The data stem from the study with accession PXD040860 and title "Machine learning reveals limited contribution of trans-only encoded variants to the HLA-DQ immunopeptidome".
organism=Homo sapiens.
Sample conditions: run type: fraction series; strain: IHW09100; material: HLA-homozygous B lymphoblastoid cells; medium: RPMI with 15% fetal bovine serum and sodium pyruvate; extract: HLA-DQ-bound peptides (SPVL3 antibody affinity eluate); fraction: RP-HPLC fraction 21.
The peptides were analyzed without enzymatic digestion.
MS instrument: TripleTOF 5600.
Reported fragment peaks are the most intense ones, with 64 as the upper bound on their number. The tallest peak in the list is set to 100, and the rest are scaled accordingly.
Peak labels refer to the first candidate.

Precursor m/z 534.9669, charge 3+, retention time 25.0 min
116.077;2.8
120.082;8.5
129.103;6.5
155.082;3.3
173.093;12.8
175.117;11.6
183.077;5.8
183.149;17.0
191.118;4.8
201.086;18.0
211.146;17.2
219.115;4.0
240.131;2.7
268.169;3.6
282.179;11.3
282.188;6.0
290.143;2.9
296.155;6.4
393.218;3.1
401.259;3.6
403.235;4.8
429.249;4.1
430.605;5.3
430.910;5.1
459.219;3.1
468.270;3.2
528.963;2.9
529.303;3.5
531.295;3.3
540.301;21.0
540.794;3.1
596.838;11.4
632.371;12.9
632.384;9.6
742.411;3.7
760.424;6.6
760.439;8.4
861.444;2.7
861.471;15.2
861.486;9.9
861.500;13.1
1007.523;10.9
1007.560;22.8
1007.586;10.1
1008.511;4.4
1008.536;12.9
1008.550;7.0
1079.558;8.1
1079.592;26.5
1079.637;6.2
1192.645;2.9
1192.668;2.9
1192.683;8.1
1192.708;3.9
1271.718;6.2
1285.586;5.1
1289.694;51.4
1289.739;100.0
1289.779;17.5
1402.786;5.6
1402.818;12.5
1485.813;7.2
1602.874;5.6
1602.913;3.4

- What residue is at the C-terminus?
  R = arginine.

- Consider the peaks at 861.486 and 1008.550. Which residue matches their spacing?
  That is a gap of 147.064, so it matches phenylalanine (F) (residue mass 147.068).

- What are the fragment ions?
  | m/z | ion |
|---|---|
| 120.082 | Imm-F |
| 173.093 | a2 |
| 175.117 | y1 |
| 183.077 | b2-18 |
| 183.149 | internal-LP-28 |
| 191.118 | internal-AF-28 |
| 201.086 | b2 |
| 211.146 | internal-LP |
| 219.115 | internal-AF |
| 282.179 | internal-ALP |
| 290.143 | y2 |
| 296.155 | b3-18 |
| 393.218 | b4-18 |
| 403.235 | y3 |
| 429.249 | internal-PLAF |
| 468.270 | y12^3 |
| 528.963 | p-18^3 |
| 529.303 | p-17^3 |
| 531.295 | y9-18^2 |
| 540.301 | y9^2 |
| 540.794 | y9^2 M+1 |
| 596.838 | y10^2 |
| 632.371 | y5 |
| 742.411 | b7 |
| 760.424 | y6 |
| 861.486 | y7 |
| 1008.550 | y8 |
| 1079.592 | y9 |
| 1192.668 | y10 |
| 1271.718 | y11-18 |
| 1289.739 | y11 |
| 1402.818 | y12 |
| 1602.874 | p |

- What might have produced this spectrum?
  1. EALPLAFTQKTIDR | 99%